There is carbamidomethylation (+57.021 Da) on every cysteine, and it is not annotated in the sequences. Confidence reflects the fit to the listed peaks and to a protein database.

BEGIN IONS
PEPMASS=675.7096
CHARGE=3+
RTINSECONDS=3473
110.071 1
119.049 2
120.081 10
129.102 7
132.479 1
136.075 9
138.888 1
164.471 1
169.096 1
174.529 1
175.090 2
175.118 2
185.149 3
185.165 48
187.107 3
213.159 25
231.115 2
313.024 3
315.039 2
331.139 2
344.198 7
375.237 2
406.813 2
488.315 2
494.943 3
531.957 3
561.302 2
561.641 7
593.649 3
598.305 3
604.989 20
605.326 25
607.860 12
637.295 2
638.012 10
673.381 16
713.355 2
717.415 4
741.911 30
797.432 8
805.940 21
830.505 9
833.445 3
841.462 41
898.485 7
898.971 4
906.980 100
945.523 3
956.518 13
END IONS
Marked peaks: 110.071 [imm(H)], 175.118 [y1], 185.165 [a2], 213.159 [b2], 231.115 [internal-VM], 331.139 [internal-MAQ], 344.198 [b3], 375.237 [y3], 488.315 [y4], 598.305 [b10²⁺], 604.989 [y15³⁺], 605.326 [y15³⁺ 13C], 607.860 [y10²⁺], 638.012 [y16³⁺], 673.381 [y11²⁺], 717.415 [y6], 741.911 [y12²⁺], 797.432 [y13-NH3²⁺], 805.940 [y13²⁺], 830.505 [y7], 841.462 [y14²⁺], 906.980 [y15²⁺], 945.523 [y8], 956.518 [y16²⁺]
Likeliest peptide: LVMAQHMIRDIQTLLSR
Estimated confidence: 99%
Modifications: none
Elemental formula: C87H153N27O24S2
Mass error: +2.3 ppm
Bonds covered: 13 of 16
Taxon: Homo sapiens
Observed mass: 2024.107 Da
Order not fixed by the main ion series: I8-R9, Q12-T13, L15-S16

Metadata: Sampled organism(s): Homo sapiens. Protease used: trypsin. Dissociation method: HCD.